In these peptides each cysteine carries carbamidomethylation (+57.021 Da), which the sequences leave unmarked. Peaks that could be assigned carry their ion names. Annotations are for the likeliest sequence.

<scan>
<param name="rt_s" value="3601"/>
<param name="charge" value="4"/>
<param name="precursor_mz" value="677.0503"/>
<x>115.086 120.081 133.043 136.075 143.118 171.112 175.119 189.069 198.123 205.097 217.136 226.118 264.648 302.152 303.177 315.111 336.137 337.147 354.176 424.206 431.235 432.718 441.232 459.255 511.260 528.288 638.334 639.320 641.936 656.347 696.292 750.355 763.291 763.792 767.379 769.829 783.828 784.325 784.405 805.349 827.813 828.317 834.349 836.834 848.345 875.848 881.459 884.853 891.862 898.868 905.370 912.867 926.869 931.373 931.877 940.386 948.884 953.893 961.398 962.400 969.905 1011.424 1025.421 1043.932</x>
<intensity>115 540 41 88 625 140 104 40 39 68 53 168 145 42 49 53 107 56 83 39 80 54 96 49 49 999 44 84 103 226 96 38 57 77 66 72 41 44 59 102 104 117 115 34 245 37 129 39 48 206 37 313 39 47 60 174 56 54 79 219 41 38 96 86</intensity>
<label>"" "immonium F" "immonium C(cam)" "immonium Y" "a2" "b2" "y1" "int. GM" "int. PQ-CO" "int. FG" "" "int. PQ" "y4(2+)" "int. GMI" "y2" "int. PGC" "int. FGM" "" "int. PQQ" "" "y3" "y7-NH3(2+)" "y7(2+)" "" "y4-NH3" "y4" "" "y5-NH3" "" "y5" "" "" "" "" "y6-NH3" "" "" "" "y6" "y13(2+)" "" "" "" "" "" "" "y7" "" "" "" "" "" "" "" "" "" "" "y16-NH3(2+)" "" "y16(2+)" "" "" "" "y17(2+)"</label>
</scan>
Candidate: GIFGMIYPGCPSTFEEPQQPQQR with a calcium ion in place of two protons (+37.947 Da) (unlocalised)
Est. probability: 0.90
Protein match: Glycinin G1 (GY1, P04776) | Position in protein: 98-120 | Organism: Glycine max

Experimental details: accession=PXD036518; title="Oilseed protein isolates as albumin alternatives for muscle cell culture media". Alkaline extraction (pH 12.5), acid precipitation (pH 4.5), resolubilization at pH 7.2, 3 kDa ultrafiltration; DTT/IAA, S-trap trypsin digestion; nanoLC C18 100-min gradient, Orbitrap Exploris 480 DDA. The sample: organism: Glycine max; material: soybean protein isolate; extract: alkaline extraction, acid precipitation, soluble at pH 7.2, ultrafiltration 3 kDa. Proteins were proteolysed with trypsin. Acquired on Orbitrap Exploris 480 with HCD.